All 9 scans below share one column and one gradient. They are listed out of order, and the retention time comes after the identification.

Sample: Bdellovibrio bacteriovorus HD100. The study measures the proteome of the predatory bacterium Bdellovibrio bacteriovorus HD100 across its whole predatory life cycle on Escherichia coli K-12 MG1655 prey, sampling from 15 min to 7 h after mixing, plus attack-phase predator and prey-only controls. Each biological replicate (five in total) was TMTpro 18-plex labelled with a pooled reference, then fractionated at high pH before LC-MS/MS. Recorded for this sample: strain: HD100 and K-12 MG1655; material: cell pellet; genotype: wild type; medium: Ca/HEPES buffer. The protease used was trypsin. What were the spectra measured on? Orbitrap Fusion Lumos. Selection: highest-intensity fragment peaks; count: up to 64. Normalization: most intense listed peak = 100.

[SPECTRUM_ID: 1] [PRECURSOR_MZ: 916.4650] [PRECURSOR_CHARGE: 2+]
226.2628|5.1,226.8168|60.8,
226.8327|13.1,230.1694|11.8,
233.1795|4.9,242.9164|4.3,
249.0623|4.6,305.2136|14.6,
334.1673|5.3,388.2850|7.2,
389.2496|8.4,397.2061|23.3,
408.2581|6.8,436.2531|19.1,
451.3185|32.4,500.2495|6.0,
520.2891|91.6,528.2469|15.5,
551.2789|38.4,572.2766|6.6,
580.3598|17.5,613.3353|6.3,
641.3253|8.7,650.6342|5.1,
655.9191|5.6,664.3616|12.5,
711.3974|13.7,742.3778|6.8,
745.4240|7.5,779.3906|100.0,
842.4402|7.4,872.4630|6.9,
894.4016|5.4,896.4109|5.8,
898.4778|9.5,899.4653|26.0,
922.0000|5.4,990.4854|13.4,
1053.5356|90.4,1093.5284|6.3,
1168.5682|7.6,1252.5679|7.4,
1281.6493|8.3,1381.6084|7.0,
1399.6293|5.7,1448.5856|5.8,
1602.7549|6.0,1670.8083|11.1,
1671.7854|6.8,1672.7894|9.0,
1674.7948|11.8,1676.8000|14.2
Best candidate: (tmtpro)-MDLDPNMMEK(tmtpro)
Posterior probability: 0.99
Fragment annotation:
451.3185: y1
580.3598: y2
711.3974: y3
842.4402: y4
1053.5356: y6
1168.5682: y7
1281.6493: y8
641.3253: y8(2+)
436.2531: b1
551.2789: b2
664.3616: b3
779.3906: b4
990.4854: b6
1252.5679: b8
1381.6084: b9
408.2581: a1
305.2136: whole tag
Eluted at 72.2 min

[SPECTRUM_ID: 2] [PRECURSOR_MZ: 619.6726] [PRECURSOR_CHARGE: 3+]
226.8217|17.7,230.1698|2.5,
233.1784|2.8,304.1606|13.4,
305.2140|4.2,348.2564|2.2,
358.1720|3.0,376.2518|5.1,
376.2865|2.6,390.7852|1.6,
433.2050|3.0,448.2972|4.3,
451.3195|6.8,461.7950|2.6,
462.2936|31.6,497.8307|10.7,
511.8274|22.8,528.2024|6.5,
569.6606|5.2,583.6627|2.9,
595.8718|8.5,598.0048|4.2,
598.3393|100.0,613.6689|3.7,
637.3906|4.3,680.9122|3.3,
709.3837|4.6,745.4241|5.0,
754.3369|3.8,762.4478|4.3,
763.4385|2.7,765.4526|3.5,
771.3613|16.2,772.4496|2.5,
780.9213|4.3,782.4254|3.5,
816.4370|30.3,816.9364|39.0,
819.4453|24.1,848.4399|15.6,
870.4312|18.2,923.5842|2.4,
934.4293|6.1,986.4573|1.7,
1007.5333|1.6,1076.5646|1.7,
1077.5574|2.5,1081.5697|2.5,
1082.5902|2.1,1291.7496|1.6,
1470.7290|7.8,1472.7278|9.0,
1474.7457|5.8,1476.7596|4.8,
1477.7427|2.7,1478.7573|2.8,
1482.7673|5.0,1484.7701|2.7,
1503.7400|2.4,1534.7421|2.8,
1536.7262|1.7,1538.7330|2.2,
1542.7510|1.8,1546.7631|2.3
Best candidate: (tmtpro)-AK(tmtpro)DVPAM(ox)SEER
Posterior probability: 0.99
Fragment annotation:
304.1606: y2
433.2050: y3
934.4293: y8
376.2518: b1
923.5842: b3
462.2936: b3(2+)
511.8274: b4(2+)
595.8718: b6(2+)
771.3613: y7-CH4SO
870.4312: y8-CH4SO
348.2564: a1
598.3393: precursor-CH4SO(3+)
613.6689: precursor-H2O(3+)
305.2140: whole tag
Eluted at 36.3 min

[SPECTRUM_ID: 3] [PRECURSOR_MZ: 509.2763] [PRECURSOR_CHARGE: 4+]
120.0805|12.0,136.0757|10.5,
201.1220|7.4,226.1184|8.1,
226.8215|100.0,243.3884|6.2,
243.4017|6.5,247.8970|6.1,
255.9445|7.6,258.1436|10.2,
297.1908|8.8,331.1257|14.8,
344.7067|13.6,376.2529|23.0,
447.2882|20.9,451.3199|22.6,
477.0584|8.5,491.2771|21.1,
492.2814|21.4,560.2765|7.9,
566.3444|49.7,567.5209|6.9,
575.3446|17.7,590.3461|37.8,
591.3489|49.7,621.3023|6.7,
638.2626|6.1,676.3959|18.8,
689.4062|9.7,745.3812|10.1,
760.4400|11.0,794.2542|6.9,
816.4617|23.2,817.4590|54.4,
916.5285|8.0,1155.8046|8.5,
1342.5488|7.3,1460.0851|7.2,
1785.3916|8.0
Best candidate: (tmtpro)-AAQTMSQDAFIDK(tmtpro)
Posterior probability: 0.99
Fragment annotation:
451.3199: y1
566.3444: y2
376.2529: b1
447.2882: b2
575.3446: b3
676.3959: b4
331.1257: internal-SQD
120.0805: immonium F
Eluted at 64.5 min

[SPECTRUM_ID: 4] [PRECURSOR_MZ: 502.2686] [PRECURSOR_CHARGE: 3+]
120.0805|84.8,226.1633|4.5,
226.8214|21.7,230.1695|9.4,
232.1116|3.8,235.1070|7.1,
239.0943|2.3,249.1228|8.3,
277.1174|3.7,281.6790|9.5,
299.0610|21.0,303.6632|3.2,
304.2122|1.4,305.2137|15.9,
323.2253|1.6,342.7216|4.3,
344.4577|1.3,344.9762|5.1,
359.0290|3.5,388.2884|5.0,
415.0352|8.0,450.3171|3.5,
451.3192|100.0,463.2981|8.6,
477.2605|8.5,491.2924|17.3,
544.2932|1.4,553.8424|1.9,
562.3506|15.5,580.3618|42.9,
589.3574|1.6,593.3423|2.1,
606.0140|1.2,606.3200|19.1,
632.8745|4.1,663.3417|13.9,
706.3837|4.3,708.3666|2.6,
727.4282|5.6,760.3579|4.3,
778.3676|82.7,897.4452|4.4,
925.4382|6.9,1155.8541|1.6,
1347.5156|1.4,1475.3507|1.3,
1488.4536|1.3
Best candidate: (tmtpro)-WDGDFEK(tmtpro)
Posterior probability: 0.99
Fragment annotation:
451.3192: y1
226.1633: y1(2+)
580.3618: y2
727.4282: y3
491.2924: b1
606.3200: b2
663.3417: b3
778.3676: b4
925.4382: b5
562.3506: y2-H2O
281.6790: y2-H2O(2+)
760.3579: b4-H2O
463.2981: a1
897.4452: a5
249.1228: internal-FE-CO
277.1174: internal-FE
120.0805: immonium F
305.2137: whole tag
Eluted at 65.7 min

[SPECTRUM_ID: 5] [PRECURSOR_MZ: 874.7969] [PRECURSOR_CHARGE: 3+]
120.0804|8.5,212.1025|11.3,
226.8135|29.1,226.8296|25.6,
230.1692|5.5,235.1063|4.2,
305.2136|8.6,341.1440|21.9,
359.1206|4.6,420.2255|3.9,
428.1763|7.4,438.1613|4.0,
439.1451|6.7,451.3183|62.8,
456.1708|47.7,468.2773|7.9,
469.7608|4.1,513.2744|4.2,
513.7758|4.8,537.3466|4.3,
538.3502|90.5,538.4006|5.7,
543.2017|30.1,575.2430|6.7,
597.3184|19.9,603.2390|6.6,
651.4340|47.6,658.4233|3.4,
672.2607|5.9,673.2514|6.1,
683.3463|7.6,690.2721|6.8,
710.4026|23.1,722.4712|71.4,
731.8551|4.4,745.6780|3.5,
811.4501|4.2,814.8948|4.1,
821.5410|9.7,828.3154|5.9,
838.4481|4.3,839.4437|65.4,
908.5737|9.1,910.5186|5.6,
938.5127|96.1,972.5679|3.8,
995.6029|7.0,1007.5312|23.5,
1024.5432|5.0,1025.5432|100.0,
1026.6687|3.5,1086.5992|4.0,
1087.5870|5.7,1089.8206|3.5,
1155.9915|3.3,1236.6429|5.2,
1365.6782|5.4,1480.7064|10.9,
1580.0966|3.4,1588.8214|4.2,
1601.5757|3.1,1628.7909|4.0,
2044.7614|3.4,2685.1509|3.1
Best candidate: (tmtpro)-YELEVSPNEDFSSVALSK(tmtpro)
Posterior probability: 0.99
Fragment annotation:
451.3183: y1
538.3502: y2
651.4340: y3
722.4712: y4
821.5410: y5
908.5737: y6
995.6029: y7
468.2773: b1
597.3184: b2
710.4026: b3
839.4437: b4
938.5127: b5
1025.5432: b6
1236.6429: b8
1365.6782: b9
1480.7064: b10
1007.5312: b6-H2O
811.4501: a4
910.5186: a5
212.1025: internal-PN
235.1063: internal-FS
341.1440: internal-PNE
359.1206: internal-NED
428.1763: internal-SPNE
456.1708: internal-PNED
603.2390: internal-PNEDF
690.2721: internal-PNEDFS
120.0804: immonium F
305.2136: whole tag
Eluted at 80.8 min

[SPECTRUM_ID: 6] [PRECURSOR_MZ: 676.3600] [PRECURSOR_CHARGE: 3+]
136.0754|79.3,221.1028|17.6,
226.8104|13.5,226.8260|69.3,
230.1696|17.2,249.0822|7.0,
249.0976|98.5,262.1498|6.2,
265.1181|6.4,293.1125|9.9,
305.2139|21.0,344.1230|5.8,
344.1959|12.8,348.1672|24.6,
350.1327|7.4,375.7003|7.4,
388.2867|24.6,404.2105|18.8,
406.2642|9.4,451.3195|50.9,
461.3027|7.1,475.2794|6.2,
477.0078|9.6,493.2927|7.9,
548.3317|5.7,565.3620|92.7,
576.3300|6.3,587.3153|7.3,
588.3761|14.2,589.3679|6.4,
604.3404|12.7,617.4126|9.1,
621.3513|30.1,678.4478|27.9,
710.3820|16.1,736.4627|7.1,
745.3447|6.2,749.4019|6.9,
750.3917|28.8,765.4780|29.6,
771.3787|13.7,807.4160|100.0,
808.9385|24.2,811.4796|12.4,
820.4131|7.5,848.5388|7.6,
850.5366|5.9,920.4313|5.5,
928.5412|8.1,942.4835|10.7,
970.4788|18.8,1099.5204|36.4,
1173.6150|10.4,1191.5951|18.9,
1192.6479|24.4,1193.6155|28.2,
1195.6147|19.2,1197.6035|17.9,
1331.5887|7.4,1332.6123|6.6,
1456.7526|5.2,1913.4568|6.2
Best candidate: (tmtpro)-TSQEGYEYSLNK(tmtpro)
Posterior probability: 0.99
Fragment annotation:
451.3195: y1
565.3620: y2
678.4478: y3
765.4780: y4
928.5412: y5
406.2642: b1
493.2927: b2
621.3513: b3
750.3917: b4
807.4160: b5
970.4788: b6
1099.5204: b7
548.3317: y2-NH3
475.2794: b2-H2O
942.4835: a6
265.1181: internal-YE-CO
293.1125: internal-YE
350.1327: internal-EGY
136.0754: immonium Y
305.2139: whole tag
Eluted at 55.1 min

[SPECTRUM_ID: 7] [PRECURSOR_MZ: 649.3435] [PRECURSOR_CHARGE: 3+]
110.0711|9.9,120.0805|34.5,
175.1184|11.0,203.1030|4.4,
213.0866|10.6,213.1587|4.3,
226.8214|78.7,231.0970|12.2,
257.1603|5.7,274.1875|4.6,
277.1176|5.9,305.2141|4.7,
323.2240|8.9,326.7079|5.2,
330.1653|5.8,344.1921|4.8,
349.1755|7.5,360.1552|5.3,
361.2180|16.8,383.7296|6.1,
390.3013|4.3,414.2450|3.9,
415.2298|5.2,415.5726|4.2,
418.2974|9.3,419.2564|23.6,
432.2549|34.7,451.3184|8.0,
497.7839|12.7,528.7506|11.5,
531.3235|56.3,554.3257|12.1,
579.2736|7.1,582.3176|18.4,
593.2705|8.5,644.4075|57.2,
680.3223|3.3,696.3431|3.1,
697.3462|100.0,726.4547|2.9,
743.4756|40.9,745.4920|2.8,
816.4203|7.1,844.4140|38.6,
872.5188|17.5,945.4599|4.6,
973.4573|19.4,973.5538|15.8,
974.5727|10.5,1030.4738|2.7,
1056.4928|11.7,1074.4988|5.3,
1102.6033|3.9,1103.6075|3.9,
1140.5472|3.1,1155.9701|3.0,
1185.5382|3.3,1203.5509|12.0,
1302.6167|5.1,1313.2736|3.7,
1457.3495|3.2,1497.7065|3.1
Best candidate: (tmtpro)-NYDFETEVLVASVR
Posterior probability: 0.99
Fragment annotation:
175.1184: y1
274.1875: y2
361.2180: y3
432.2549: y4
531.3235: y5
644.4075: y6
743.4756: y7
872.5188: y8
1102.6033: y10
419.2564: b1
582.3176: b2
697.3462: b3
844.4140: b4
973.4573: b5
1074.4988: b6
1203.5509: b7
1302.6167: b8
257.1603: y2-NH3
344.1921: y3-NH3
414.2450: y4-H2O
415.2298: y4-NH3
726.4547: y7-NH3
680.3223: b3-NH3
1056.4928: b6-H2O
1185.5382: b7-H2O
554.3257: a2
816.4203: a4
945.4599: a5
203.1030: internal-ET-CO
213.0866: internal-ET-H2O
213.1587: internal-VL
231.0970: internal-ET
277.1176: internal-FE
330.1653: internal-TEV
120.0805: immonium F
305.2141: whole tag
1103.6075: y10 M+1
Eluted at 82.3 min

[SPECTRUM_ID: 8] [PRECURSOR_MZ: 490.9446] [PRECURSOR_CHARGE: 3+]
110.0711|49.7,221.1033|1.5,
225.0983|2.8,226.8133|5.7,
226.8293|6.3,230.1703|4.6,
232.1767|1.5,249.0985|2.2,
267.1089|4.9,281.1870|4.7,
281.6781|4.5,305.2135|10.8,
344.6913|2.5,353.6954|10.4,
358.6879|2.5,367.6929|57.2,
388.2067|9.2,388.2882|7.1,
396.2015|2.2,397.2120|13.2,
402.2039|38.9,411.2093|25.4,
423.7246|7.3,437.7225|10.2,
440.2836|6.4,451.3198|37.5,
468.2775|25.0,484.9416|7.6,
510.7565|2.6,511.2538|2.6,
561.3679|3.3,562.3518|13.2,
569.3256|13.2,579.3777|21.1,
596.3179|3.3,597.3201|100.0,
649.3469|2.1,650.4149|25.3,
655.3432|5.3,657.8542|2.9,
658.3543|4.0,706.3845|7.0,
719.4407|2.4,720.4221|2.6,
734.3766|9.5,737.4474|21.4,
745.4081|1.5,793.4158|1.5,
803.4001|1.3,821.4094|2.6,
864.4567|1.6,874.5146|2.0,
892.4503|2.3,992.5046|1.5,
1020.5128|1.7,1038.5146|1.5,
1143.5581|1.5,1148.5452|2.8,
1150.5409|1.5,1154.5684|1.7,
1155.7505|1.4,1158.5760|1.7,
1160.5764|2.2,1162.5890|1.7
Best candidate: (tmtpro)-YEHSAQK(tmtpro)
Posterior probability: 0.99
Fragment annotation:
451.3198: y1
579.3777: y2
650.4149: y3
737.4474: y4
874.5146: y5
468.2775: b1
597.3201: b2
734.3766: b3
367.6929: b3(2+)
821.4094: b4
411.2093: b4(2+)
892.4503: b5
1020.5128: b6
510.7565: b6(2+)
561.3679: y2-H2O
562.3518: y2-NH3
281.6781: y2-NH3(2+)
719.4407: y4-H2O
720.4221: y4-NH3
358.6879: b3-H2O(2+)
803.4001: b4-H2O
402.2039: b4-H2O(2+)
437.7225: b5-H2O(2+)
440.2836: a1
569.3256: a2
706.3845: a3
793.4158: a4
864.4567: a5
484.9416: precursor-H2O(3+)
225.0983: internal-HS
249.0985: internal-EH-H2O
267.1089: internal-EH
110.0711: immonium H
305.2135: whole tag
511.2538: b6(2+) M+1
Eluted at 31.4 min

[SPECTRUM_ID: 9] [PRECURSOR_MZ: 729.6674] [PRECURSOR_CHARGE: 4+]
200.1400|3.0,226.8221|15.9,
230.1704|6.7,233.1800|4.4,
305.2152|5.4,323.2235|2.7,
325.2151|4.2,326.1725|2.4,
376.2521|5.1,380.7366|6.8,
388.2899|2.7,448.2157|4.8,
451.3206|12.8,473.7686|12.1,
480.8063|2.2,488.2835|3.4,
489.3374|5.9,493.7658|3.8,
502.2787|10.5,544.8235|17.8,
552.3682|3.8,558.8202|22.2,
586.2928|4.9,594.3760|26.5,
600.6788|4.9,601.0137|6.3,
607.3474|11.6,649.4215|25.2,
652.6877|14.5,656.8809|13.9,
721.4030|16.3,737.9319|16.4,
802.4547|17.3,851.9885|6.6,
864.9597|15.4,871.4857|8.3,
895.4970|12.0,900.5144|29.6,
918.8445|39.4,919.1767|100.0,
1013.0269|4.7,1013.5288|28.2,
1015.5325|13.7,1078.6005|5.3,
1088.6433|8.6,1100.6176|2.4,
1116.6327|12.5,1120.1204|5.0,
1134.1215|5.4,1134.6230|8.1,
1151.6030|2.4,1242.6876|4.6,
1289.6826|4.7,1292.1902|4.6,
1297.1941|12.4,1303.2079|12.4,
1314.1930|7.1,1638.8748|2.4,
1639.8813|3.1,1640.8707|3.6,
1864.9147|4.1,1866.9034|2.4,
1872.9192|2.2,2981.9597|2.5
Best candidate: (tmtpro)-AIRDGEGLPVEGTEARPTLPTK(tmtpro)
Posterior probability: 0.99
Fragment annotation:
451.3206: y1
552.3682: y2
649.4215: y3
325.2151: y3(2+)
480.8063: y6(2+)
594.3760: y8(2+)
737.9319: y11(2+)
802.4547: y12(2+)
851.9885: y13(2+)
900.5144: y14(2+)
600.6788: y14(3+)
1078.6005: y18(2+)
376.2521: b1
489.3374: b2
323.2235: b3(2+)
380.7366: b4(2+)
473.7686: b6(2+)
502.2787: b7(2+)
1116.6327: b8
558.8202: b8(2+)
607.3474: b9(2+)
656.8809: b10(2+)
721.4030: b11(2+)
864.9597: b14(2+)
652.6877: b16(3+)
1134.1215: b19(2+)
493.7658: b7-NH3(2+)
1088.6433: a8
326.1725: internal-PVE
305.2152: whole tag
601.0137: y14(3+) M+1
1134.6230: b19(2+) M+1
Eluted at 60.8 min